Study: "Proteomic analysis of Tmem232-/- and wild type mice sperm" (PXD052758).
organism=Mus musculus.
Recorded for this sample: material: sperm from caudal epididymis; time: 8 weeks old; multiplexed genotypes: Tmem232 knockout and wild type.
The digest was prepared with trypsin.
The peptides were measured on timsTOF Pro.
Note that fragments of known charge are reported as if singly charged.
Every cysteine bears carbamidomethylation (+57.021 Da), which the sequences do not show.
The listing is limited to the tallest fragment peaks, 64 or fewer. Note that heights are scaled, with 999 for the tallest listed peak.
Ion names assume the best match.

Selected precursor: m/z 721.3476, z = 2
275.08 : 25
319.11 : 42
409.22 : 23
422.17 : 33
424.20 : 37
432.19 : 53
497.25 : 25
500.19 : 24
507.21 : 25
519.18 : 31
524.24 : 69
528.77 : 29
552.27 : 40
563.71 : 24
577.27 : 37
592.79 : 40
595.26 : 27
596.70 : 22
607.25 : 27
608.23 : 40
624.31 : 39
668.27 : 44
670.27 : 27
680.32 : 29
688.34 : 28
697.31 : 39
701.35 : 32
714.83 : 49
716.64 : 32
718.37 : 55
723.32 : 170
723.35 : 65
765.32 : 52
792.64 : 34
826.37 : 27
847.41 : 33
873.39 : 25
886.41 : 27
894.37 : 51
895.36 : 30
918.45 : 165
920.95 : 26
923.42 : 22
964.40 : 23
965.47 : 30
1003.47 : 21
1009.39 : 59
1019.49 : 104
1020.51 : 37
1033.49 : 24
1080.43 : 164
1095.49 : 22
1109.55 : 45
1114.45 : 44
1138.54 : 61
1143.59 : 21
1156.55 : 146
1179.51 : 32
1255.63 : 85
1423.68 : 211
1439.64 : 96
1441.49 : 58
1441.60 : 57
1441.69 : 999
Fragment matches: {"b5": 524.24, "b6-H2O": 577.27, "y6-NH3": 701.35, "y6": 718.37, "y7": 847.41, "y8": 918.45, "b9": 965.47, "y9": 1019.49, "y10-H2O": 1138.54, "y10": 1156.55, "y11": 1255.63, "parent": 1441.69}
Rank 1: ADVHTAELQNSEK
ID confidence: very high, 99%
Other possibilities: none close
PTMs: none
Calculated mass: 1440.6845 Da
Mass error: -2.7 ppm
Intensity explained: 44%
Bonds covered: 7 of 12
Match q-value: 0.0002
From protein: Nesprin-2 (Syne2, Q6ZWQ0)
Species: Mus musculus
Measured neutral mass: 1440.681 Da
Order not shown by the fragments: A1-D2, L8-Q9, N10-K13